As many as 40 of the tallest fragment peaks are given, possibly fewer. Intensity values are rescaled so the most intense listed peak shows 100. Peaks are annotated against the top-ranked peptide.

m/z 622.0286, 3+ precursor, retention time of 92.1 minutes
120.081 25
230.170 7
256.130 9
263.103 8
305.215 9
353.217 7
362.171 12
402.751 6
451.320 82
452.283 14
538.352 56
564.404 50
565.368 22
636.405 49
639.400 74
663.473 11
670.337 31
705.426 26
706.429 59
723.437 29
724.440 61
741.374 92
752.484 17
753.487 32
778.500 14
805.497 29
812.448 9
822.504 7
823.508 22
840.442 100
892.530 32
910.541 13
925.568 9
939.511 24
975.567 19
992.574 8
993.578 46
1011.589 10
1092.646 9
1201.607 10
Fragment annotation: 451.320 (y1+); 564.404 (y2+); 663.473 (y3+); 778.500 (y4+); 925.568 (y5+); 670.337 (b3+); 741.374 (b4+); 840.442 (b5+); 939.511 (b6+); 1201.607 (b8+); 812.448 (a5+); 362.171 (VFD internal); 120.081 (immonium F); 305.215 (cleaved tag)
Peptide: [TMTpro]-SYDAVVFDVLK[TMTpro]
Estimated confidence: 99%
Modifications: a TMTpro tag on the N-terminus and a TMTpro tag on K11
Elemental formula: C75[13C]14H140N14[15N]4O24
Calculated mass: 1863.0639 Da
Share of listed intensity explained: 41%
Backbone bonds with an ion: 8 of 10
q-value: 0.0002
Looks chimeric with: [TMTpro]-FLASVSTVLTSK[TMTpro] (3+, m/z 621.05): 538.352 (y2+); 565.368 (b2+); 636.405 (b3+); 639.400 (y3+); 723.437 (b4+); 752.484 (y4+); 822.504 (b5+)

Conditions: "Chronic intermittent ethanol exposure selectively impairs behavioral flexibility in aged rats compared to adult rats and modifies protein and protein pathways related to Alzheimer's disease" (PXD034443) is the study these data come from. Organism: Rattus norvegicus. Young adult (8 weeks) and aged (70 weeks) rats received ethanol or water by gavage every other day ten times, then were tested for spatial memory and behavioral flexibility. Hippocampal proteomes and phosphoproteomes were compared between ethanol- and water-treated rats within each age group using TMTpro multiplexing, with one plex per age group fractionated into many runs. Conditions of this sample: material: hippocampus; time: aged (70 weeks old at start); tmt mix: ethanol gavage and water gavage rats; fraction: 6. Cleavage enzyme: trypsin. Spectrometer: Q Exactive HF.